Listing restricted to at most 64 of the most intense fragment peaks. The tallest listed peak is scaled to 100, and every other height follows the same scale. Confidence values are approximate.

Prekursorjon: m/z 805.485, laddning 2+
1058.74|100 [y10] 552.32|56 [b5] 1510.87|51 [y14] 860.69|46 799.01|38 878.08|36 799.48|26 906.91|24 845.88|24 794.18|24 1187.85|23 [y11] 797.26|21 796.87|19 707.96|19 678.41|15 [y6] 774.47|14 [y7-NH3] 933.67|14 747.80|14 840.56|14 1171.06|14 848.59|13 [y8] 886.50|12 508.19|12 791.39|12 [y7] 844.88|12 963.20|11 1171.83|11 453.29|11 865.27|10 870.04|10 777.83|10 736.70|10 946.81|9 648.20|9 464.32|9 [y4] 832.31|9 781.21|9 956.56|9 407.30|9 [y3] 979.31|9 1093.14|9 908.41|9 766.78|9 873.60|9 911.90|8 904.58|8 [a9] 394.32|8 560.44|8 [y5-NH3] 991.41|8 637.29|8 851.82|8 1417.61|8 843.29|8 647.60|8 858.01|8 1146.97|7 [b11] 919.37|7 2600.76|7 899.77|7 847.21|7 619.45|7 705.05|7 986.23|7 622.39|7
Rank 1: VPLLEPLGITLGPYK, very strong, 99%
Modifications: none
Theoretical neutral mass: 1608.9491 Da
Matched intensity: 33%
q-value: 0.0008
From protein: Hydantoinase/oxoprolinase (dnm_078060, A0A975BUT3)
Neutral mass: 1608.955 Da
Residues the ladder does not order: P2-L4, P6-L7, T10-L11, P13-K15

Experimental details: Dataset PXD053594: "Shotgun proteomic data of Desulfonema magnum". This sample is of Desulfonema magnum str. Montpellier origin. Recorded for this sample: material: cells; medium: benzoate; extract: whole-cell lysate, in-solution tryptic digest (shotgun). Cleavage enzyme: trypsin. Note that the instrument was Bruker Daltonics amaZon series. MS2 resolution: low (0.5 m/z tolerance).